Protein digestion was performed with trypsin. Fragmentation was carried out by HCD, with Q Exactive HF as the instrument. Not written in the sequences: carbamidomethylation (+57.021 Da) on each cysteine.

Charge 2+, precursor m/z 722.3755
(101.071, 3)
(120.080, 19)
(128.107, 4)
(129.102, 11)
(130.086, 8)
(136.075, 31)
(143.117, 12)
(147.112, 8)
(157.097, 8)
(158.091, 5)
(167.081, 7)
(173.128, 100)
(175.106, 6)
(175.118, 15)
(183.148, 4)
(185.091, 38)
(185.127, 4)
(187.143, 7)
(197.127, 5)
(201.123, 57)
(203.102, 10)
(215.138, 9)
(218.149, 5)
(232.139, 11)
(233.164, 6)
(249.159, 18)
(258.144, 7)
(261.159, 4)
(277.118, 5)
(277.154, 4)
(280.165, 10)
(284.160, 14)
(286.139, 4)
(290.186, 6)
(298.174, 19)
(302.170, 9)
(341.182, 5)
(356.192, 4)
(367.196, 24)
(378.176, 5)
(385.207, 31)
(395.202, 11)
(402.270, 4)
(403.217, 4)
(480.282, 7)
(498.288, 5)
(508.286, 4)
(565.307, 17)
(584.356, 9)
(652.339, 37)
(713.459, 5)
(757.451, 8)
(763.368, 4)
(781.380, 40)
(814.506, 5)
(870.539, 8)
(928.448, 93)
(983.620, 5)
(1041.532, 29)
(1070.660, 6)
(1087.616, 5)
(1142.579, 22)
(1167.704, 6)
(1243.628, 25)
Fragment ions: 120.080 is imm F, 136.075 is imm Y, 158.091 is y1-NH3, 173.128 is a2, 175.106 is int TT-CO, 175.118 is y1, 185.091 is int TT-H2O, 187.143 is int IT-CO, 197.127 is int IT-H2O, 201.123 is b2, 203.102 is int TT, 215.138 is int IT, 232.139 is y2, 233.164 is int LF-CO, 249.159 is int LY-CO, 258.144 is int SGL, 261.159 is int LF, 277.118 is int FE, 277.154 is int LY, 284.160 is b3-H2O, 302.170 is b3, 378.176 is y3-NH3, 385.207 is b4-H2O, 395.202 is y3, 403.217 is b4, 498.288 is b5-H2O, 508.286 is y4, 565.307 is y5, 652.339 is y6, 763.368 is y7-H2O, 781.380 is y7, 928.448 is y8, 1041.532 is y9, 1142.579 is y10, 1243.628 is y11
Proposed peptide: SITTLFESGLYGR - 99%
Theoretical neutral mass: 1442.7405 Da
Explained intensity: 77%
Order not shown by the fragments: S1-I2